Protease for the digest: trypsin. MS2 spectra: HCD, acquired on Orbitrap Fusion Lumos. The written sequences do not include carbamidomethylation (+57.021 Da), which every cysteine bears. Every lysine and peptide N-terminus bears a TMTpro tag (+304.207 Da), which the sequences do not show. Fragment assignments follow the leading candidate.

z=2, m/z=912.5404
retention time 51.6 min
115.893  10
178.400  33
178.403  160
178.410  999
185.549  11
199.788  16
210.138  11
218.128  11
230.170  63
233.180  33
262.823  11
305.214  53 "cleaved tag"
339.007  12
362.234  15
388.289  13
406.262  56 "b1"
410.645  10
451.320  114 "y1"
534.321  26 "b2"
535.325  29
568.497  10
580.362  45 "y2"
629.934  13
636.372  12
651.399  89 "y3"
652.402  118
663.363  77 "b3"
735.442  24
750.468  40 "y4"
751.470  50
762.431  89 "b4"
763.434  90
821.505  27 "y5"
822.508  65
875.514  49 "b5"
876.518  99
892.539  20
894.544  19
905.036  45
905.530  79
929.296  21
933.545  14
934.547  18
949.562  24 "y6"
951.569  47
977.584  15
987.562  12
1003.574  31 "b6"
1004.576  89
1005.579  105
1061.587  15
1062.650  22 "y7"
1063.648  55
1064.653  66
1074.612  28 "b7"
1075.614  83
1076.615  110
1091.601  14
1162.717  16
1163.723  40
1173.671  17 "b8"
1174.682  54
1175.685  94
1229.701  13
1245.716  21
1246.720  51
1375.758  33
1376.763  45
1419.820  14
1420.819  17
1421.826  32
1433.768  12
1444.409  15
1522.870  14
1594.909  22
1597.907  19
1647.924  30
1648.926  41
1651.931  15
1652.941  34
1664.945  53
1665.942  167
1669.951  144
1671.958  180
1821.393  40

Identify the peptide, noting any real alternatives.
TQEVLQAVAEK
Match confidence: confident, 99%

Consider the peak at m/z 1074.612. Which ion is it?
The peak at m/z 1074.612 is b7: the first 7 residues (TQEVLQA), charge 1+.

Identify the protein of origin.
A-kinase anchor protein 12 (AKAP12, Q02952), residues 1039 to 1049.